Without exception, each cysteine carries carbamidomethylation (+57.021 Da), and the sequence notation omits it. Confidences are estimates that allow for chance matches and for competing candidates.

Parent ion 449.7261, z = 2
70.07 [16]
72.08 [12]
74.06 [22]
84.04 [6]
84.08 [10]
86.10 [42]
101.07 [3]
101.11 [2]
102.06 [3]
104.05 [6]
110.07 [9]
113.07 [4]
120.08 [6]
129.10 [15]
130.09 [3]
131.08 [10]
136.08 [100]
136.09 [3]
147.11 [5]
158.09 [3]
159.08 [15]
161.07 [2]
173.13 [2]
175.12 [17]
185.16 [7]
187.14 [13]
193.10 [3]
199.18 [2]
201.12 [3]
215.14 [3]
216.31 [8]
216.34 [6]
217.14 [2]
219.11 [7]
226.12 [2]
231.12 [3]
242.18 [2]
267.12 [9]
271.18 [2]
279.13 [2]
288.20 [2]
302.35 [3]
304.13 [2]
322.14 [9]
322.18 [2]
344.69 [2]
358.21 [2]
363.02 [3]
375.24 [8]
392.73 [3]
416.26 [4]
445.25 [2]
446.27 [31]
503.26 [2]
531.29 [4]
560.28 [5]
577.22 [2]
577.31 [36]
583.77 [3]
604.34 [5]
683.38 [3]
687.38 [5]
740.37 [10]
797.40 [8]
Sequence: TGYMASLR 0.99
Monoisotopic mass: 897.4378 Da
Bonds covered: 7 of 7
Protein: Pyrophosphate--fructose 6-phosphate 1-phosphotransferase (QR46_3734, A0A132NQE0)
Taxon: Giardia duodenalis
Order not fixed by the main ion series: none
Marked peaks:
y1: 175.12
y2: 288.20
y3: 375.24
y4: 446.27
y5: 577.31
y6: 740.37
y7: 797.40
b2: 159.08
b3: 322.14
y1-NH3: 158.09
y2-NH3: 271.18
y3-NH3: 358.21
y5-NH3: 560.28
b3-H2O: 304.13
a1: 74.06
a2: 131.08
internal SL-CO: 173.13
internal SL: 201.12
imm. L/I: 86.10
imm. M: 104.05
imm. Y: 136.08

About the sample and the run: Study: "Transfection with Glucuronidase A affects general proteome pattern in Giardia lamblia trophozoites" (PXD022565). Source organism: Giardia duodenalis assemblage B. Recorded for this sample: strain: WBC6; material: trophozoites; genotype: wild type (untransfected); medium: modified TYI-S-33. Cleavage enzyme: trypsin. Acquisition details: instrument Q Exactive HF, fragmentation HCD.